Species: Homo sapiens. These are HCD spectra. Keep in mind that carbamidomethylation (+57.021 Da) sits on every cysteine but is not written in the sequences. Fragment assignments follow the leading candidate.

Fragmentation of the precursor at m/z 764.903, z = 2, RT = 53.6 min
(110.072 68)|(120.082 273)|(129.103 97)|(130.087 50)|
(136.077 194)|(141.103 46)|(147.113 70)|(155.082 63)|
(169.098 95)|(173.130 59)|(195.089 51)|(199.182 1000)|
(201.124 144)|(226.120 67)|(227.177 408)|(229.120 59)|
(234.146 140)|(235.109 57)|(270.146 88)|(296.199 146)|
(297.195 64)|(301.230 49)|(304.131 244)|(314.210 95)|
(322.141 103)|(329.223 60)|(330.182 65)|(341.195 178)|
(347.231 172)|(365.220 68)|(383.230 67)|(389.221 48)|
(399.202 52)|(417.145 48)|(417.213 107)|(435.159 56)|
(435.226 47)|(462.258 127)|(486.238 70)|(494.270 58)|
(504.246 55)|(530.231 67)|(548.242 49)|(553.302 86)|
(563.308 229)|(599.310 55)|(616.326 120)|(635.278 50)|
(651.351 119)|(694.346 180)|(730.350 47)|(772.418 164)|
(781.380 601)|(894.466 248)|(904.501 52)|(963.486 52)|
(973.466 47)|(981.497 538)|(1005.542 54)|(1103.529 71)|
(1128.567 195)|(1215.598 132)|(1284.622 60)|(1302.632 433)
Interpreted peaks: y1 at 147.11 | y2 at 234.15 | y3 at 347.23 | y4 at 462.26 | y5 at 563.31 | y6 at 694.35 | y7 at 781.38 | y8 at 894.47 | y9 at 981.50 | y10 at 1128.57 | y11 at 1215.60 | y12 at 1302.63 | b2 at 227.18 | b3 at 314.21 | y1-H2O at 129.10 | y1-NH3 at 130.09 | y3-H2O at 329.22 | y9-H2O at 963.49 | y12-H2O at 1284.62 | b3-H2O at 296.20 | b4-H2O at 383.23 | a2 at 199.18 | internal-LS-CO at 173.13 | internal-LS at 201.12 | internal-DL at 229.12 | internal-SF at 235.11 | internal-SSF-H2O at 304.13 | internal-SSF at 322.14 | internal-SMTD at 435.16 | internal-LSSF at 435.23 | immonium F at 120.08
Hits:
- LLSSFSLSMTDLSK (confidence 99%)
PTMs: none
Molecular formula: C67H113N15O23S
Theoretical neutral mass: 1527.7854 Da
Intensity explained: 71%
Order taken from the database: none